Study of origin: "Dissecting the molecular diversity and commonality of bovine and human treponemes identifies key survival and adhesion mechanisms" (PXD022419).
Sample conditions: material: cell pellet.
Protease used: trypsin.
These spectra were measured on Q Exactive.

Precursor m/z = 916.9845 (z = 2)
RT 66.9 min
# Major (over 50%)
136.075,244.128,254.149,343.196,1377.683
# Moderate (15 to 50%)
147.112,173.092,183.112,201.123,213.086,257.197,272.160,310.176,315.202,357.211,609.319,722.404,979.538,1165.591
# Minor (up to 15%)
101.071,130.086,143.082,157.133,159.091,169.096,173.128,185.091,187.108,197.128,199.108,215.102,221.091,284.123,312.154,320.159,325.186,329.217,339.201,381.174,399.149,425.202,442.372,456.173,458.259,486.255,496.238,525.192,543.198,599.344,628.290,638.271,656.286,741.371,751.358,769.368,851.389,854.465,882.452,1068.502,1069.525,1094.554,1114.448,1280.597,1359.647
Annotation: 254.149 [b3-H2O], 343.196 [b4], 1377.683 [y13], 244.128 [internal-TAA], 136.075 [imm Y], 272.160 [b3], 315.202 [a4], 183.112 [b2-H2O], 979.538 [y9], 213.086 [internal-PD], 201.123 [b2], 310.176 [y2], 1165.591 [y11], 147.112 [y1], 357.211 [internal-TAAI], 609.319 [y5], 722.404 [y6], 173.092 [internal-TA], 496.238 [y4], 284.123 [internal-PDA], 173.128 [a2], 1094.554 [y10], 456.173 [internal-PDAN[+0.9840]G], 130.086 [y1-NH3], 325.186 [b4-H2O], 185.091 [internal-PD-CO], 143.082 [internal-AA], 425.202 [y3], 543.198 [internal-PDAN[+0.9840]GS], 399.149 [internal-PDAN[+0.9840]]
Top hit: VTAAIPDAN[+0.9840]GSLLLADYK
Confidence in the match: 0.99
PTMs: deamidation on N9
Molecular formula: C82H133N19O28
Theoretical neutral mass: 1831.9567 Da
Precursor error: -1.3 ppm
Backbone bonds with an ion: 13 of 17
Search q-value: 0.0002
From protein: 6-bladed beta-propeller (HMPREF9195_01693, A0AA87TE89)
Location: 375-392
Measured neutral mass: 1831.954 Da